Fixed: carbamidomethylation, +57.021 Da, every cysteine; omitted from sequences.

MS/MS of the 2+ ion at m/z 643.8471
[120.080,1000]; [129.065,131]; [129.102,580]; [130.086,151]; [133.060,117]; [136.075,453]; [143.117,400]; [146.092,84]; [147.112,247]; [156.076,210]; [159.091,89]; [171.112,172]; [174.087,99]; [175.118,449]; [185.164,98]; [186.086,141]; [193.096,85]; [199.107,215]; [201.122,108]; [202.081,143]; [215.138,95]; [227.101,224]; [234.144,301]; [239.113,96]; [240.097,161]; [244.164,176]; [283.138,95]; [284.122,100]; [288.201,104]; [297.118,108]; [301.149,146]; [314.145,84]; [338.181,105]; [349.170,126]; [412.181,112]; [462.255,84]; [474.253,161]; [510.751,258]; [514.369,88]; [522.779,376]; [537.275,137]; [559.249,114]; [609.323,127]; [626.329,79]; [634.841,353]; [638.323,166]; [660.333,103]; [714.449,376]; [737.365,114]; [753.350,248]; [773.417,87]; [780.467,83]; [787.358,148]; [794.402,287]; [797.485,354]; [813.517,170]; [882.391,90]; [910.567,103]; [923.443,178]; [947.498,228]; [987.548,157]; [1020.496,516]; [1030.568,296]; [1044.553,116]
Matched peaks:
175.12  y1+
288.20  y2+
514.37  y4+
714.45  y6+
813.52  y7+
1030.57  y9+
314.15  b3+
239.11  b2-H2O+
240.10  b2-NH3+
297.12  b3-NH3+
634.84  p-H2O++
Match: QQGCVAELLLR, probability 0.99
Mass error: -1.2 ppm
Cleavages seen: 7 of 10
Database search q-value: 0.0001
From protein: Obscurin (Obscn, A2AAJ9)
Position in protein: 4884-4894
Organism: Mus musculus
Neutral mass: 1285.680 Da

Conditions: Taxonomy: Mus musculus. The study examines how pancreatic cancer-induced cachexia changes the active kinome of skeletal muscle. Mice received orthotopic pancreatic cancer cells or a sham surgery. Quadriceps muscle was collected when tumour-bearing mice showed cachexia and was profiled by kinase inhibitor bead enrichment and LC-MS/MS. Conditions of this sample: strain: C57BL/6J; material: quadriceps muscle; extract: multiplexed kinase inhibitor bead enrichment. The digestion used trypsin. Instrument: Q Exactive HF; fragmentation: HCD.